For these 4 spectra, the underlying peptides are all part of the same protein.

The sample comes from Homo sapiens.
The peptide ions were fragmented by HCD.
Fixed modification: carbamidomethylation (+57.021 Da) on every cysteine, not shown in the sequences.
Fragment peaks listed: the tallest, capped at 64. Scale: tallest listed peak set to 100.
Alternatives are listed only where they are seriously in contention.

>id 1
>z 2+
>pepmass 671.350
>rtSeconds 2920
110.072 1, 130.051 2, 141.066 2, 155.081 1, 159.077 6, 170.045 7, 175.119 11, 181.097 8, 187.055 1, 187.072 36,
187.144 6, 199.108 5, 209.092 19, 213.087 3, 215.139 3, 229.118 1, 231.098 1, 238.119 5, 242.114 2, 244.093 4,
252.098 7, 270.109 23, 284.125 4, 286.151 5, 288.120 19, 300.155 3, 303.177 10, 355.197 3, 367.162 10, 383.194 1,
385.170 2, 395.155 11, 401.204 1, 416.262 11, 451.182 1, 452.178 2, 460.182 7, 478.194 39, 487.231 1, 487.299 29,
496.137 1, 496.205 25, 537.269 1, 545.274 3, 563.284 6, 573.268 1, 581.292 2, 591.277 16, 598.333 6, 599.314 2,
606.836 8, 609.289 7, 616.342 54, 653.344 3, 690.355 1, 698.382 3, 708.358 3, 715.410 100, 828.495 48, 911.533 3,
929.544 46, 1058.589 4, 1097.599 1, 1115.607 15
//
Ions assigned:
175.12,y1 +R
303.18,y2 +Q
416.26,y3 +L
487.30,y4 +A
616.34,y5 +E
715.41,y6 +V
828.50,y7 +I
929.54,y8 +T
1058.59,y9 +E
1115.61,y10 +G
606.84,y11++ +P
284.13,b3 +EPG
286.15,y2-NH3
598.33,y5-H2O
599.31,y5-NH3
698.38,y6-NH3
911.53,y8-H2O
1097.60,y10-H2O
209.09,b2-H2O
395.16,b4-H2O
496.21,b5-H2O
609.29,b6-H2O
708.36,b7-H2O
199.11,a2
155.08,internal PG
159.08,internal GE-CO
187.07,internal GE
187.14,internal TI-CO
213.09,internal ET-H2O
215.14,internal TI
229.12,internal VE
231.10,internal ET
270.11,internal GET-H2O
288.12,internal GET
300.16,internal VEA
385.17,internal PGET
401.20,internal GETI
Peptide: EPGETIVEALQR, probability 0.90

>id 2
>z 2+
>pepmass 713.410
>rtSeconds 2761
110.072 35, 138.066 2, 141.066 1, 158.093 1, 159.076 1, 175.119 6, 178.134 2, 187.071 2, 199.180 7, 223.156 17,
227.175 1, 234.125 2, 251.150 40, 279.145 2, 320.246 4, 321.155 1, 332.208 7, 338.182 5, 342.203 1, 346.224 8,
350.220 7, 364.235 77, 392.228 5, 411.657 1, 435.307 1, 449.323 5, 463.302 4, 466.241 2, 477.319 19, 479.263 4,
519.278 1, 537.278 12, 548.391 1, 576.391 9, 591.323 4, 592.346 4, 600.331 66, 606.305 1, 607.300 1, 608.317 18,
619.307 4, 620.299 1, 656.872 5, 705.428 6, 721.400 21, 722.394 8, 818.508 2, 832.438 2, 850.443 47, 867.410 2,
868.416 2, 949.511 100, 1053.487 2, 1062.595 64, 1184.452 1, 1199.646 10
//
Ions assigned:
175.12,y1 +R
338.18,y2 +Y
466.24,y3 +Q
537.28,y4 +A
608.32,y5 +A
721.40,y6 +L
850.44,y7 +E
949.51,y8 +V
1062.60,y9 +L
1199.65,y10 +H
600.33,y10++
656.87,y11++ +L
227.18,b2 +IL
364.24,b3 +H
477.32,b4 +L
576.39,b5 +V
705.43,b6 +E
818.51,b7 +L
158.09,y1-NH3
321.16,y2-NH3
832.44,y7-H2O
591.32,y10-H2O++
346.22,b3-H2O
199.18,a2
449.32,a4
548.39,a5
223.16,internal LH-CO
251.15,internal LH
342.20,internal LVE
350.22,internal HLV
463.30,internal LHLV
479.26,internal HLVE
110.07,H immonium
Peptide: ILHLVELAAQYR, probability 0.90

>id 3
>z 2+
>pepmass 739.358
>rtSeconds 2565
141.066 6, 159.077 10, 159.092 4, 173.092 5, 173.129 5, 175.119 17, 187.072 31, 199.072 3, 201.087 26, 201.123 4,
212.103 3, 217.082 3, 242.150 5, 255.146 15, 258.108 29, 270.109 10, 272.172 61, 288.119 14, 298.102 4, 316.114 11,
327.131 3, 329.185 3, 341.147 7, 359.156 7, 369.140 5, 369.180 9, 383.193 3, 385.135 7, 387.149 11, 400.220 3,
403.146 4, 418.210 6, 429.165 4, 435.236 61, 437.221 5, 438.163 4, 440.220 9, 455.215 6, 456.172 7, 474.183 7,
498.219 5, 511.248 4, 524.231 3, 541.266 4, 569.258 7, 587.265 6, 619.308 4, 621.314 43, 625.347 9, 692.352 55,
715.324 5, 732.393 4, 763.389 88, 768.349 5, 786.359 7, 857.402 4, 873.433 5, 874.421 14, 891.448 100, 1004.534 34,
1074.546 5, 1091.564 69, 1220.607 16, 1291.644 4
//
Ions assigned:
175.12,y1 +R
272.17,y2 +P
435.24,y3 +Y
621.31,y4 +W
692.35,y5 +A
763.39,y6 +A
891.45,y7 +Q
1004.53,y8 +L
1091.56,y9 +S
1220.61,y10 +E
1291.64,y11 +A
187.07,b2 +AD
258.11,b3 +A
387.15,b4 +E
474.18,b5 +S
587.27,b6 +L
715.32,b7 +Q
786.36,b8 +A
857.40,b9 +A
255.15,y2-NH3
418.21,y3-NH3
874.42,y7-NH3
1074.55,y9-NH3
369.14,b4-H2O
456.17,b5-H2O
569.26,b6-H2O
768.35,b8-H2O
159.08,a2
359.16,a4
173.09,internal AE-CO
173.13,internal SL-CO
199.07,internal ES-H2O
201.09,internal AE
201.12,internal SL
217.08,internal ES
242.15,internal LQ
270.11,internal AES-H2O
288.12,internal AES
298.10,internal DAE-H2O
316.11,internal DAE
329.19,internal SLQ
400.22,internal SLQA
403.15,internal DAES
159.09,W immonium
Peptide: ADAESLQAAWYPR, probability 0.99

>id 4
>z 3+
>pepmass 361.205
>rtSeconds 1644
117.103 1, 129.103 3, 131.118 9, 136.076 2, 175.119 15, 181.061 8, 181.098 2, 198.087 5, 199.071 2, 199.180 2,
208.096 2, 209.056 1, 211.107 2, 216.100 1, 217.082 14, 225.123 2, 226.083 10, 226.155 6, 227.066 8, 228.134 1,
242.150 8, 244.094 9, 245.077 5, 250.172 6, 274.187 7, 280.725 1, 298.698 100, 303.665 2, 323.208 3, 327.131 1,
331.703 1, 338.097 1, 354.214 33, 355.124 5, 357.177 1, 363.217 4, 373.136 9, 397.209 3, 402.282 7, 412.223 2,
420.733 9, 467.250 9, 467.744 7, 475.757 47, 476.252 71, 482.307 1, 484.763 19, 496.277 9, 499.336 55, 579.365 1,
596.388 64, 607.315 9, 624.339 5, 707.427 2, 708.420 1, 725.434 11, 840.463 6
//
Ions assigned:
175.12,y1 +R
274.19,y2 +V
402.28,y3 +K
499.34,y4 +P
250.17,y4++
596.39,y5 +P
298.70,y5++
725.43,y6 +E
363.22,y6++
840.46,y7 +D
420.73,y7++
484.76,y8++ +Q
242.15,b2 +IQ
357.18,b3 +D
482.31,y4-NH3
579.37,y5-NH3
707.43,y6-H2O
354.21,y6-H2O++
412.22,y7-NH3++
475.76,y8-H2O++
476.25,y8-NH3++
225.12,b2-NH3
216.10,internal QD-CO
217.08,internal DE-CO
226.16,internal PK
227.07,internal DE-H2O
244.09,internal QD
245.08,internal DE
323.21,internal PPK
355.12,internal QDE-H2O
373.14,internal QDE
Peptide: IQDEPPKVR, probability 0.99

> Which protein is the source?
8-oxo-dGDP phosphatase NUDT18 (NUDT18, Q6ZVK8).

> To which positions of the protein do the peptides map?
EPGETIVEALQR (79-90), ADAESLQAAWYPR (135-147), ILHLVELAAQYR (159-170), IQDEPPKVR (283-291).

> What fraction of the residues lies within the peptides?
46 of the 323 residues, or 14%.